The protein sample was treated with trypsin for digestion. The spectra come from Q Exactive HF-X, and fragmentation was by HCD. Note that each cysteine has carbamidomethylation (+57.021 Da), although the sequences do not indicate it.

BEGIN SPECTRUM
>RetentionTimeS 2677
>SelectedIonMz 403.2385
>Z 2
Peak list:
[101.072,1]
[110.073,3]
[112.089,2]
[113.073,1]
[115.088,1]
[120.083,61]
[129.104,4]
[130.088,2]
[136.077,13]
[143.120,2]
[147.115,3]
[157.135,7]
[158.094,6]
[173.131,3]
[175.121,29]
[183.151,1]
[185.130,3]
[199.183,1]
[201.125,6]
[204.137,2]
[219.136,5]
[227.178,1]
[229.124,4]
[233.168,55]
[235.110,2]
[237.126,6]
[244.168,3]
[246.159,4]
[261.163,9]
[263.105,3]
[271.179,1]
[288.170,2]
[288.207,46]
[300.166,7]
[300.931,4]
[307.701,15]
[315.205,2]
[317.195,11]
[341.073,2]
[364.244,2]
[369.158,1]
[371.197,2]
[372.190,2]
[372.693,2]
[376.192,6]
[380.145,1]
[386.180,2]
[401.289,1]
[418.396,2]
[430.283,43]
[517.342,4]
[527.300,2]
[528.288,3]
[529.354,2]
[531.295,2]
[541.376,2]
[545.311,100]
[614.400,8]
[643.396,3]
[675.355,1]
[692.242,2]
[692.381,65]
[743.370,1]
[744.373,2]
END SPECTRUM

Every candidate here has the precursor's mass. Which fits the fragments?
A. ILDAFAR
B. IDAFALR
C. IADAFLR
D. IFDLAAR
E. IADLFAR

The answer is D, IFDLAAR. A count of matched b and y ions gives 4 for A, 3 for B, 5 for C, 8 for D and 4 for E.

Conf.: near certain
Interpreted peaks: [(112.089, "imm(R-NH3)"), (120.083, "imm(F)"), (157.135, "int(LA-CO)"), (158.094, "y1-NH3"), (175.121, "y1"), (185.130, "int(LA)"), (233.168, "a2"), (235.110, "int(FD-CO)"), (246.159, "y2"), (261.163, "b2"), (263.105, "int(FD)"), (317.195, "y3"), (371.197, "int(DLAA)"), (376.192, "b3"), (430.283, "y4"), (527.300, "y5-H2O"), (528.288, "y5-NH3"), (545.311, "y5"), (675.355, "y6-NH3"), (692.381, "y6")]